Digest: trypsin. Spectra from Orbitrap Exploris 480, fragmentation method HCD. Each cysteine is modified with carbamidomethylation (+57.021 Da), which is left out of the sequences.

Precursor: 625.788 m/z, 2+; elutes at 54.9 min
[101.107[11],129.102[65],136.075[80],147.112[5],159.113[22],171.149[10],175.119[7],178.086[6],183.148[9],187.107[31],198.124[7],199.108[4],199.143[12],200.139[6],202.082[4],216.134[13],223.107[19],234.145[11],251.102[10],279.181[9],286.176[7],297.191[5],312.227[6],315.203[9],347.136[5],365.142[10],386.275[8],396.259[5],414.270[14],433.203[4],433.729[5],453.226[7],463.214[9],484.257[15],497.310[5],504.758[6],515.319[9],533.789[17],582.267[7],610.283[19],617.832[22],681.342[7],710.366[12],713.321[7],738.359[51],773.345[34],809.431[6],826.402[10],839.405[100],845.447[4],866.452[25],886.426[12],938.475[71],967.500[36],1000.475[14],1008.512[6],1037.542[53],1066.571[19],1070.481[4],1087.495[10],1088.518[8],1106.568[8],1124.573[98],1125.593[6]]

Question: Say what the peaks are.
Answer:
imm. K 101.107
y1-18 129.102
imm. Y 136.075
y1 147.112
y2-18 216.134
a2 223.107
y2 234.145
b2 251.102
b3-18 347.136
b3 365.142
y4 463.214
y5 610.283
y6 773.345
y7 886.426
y8 1000.475
y9-17 1070.481
y9 1087.495

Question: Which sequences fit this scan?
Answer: YSNLYFNDSK, near certain